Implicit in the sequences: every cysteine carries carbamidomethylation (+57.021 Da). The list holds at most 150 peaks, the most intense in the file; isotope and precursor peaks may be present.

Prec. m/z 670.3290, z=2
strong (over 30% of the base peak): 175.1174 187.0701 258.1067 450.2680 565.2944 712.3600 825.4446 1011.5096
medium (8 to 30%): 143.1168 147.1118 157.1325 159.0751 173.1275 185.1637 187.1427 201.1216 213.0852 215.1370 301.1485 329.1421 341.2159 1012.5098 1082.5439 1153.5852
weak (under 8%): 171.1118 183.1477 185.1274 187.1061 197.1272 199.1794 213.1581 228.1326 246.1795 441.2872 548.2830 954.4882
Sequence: GEAAGELFDGFVK [confident, 99%]
Modified residues: none; Formula: C61H90N14O20; Theoretical neutral mass: 1338.6456 Da; Share of listed intensity explained: 78%; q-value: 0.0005; Precursor neutral mass: 1338.643 Da; Stretches of unproven order: G1-E2, G10-F11
Interpreted peaks: y1 +K at 147.1118, y2 +V at 246.1795, y4 +GF at 450.2680, y5 +D at 565.2944, y6 +F at 712.3600, y7 +L at 825.4446, y8 +E at 954.4882, y9 +G at 1011.5096, y10 +A at 1082.5439, y11 +A at 1153.5852, b2 +GE at 187.0701, b3 +A at 258.1067, b4 +A at 329.1421, a2 at 159.0751, a4 at 301.1485, y9 M+1 at 1012.5098

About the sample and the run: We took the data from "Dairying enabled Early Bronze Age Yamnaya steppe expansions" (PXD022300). Proteolytic enzyme: trypsin. Tandem mass spectra were obtained on Q Exactive HF.